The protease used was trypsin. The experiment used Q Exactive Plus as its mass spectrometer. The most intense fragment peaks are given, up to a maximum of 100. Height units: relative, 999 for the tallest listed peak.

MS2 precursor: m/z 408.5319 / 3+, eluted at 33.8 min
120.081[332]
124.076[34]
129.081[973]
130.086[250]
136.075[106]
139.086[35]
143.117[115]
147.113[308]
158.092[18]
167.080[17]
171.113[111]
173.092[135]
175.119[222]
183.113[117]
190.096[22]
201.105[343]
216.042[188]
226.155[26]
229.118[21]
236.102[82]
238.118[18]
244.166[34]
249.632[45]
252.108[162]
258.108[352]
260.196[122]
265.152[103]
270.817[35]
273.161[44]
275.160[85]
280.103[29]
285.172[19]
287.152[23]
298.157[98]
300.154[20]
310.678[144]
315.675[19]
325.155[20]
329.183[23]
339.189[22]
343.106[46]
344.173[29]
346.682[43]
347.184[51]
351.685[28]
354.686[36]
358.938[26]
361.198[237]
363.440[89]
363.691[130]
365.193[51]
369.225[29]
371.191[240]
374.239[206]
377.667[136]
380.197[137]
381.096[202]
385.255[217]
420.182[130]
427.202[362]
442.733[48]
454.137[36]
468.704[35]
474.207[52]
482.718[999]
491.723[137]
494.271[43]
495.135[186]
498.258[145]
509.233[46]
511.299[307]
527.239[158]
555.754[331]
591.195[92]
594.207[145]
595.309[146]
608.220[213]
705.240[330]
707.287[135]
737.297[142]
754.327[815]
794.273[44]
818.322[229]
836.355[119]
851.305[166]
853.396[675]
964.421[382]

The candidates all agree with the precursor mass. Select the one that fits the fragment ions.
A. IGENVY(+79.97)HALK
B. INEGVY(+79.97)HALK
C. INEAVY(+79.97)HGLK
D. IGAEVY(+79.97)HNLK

D, that is, IGAEVY(+79.97)HNLK. Looking at matched b and y ions, we get 6 for A, 3 for B, 3 for C and 13 for D.

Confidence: firm, 99%
Explained peaks: y1-NH3 130.086; immonium Y 136.075; a2 143.117; y1 147.113; b2 171.113; immonium Y(ph) 216.042; internal EV 229.118; internal HN 252.108; internal GAE 258.108; y2 260.196; internal AEV 300.154; internal VY(+79.97) 343.106; internal HNL 365.193; b4 371.191; y3 374.239; y5²⁺ 377.667; internal Y(+79.97)H 381.096; y6²⁺ 427.202; y7-H2O²⁺ 482.718; y7²⁺ 491.723; y4-NH3 494.271; internal Y(+79.97)HN 495.135; y4 511.299; y8²⁺ 527.239; y9²⁺ 555.754; internal VY(+79.97)HN 594.207; internal Y(+79.97)HNL 608.220; y5-NH3 737.297; y5 754.327; y6 853.396; y7-H2O 964.421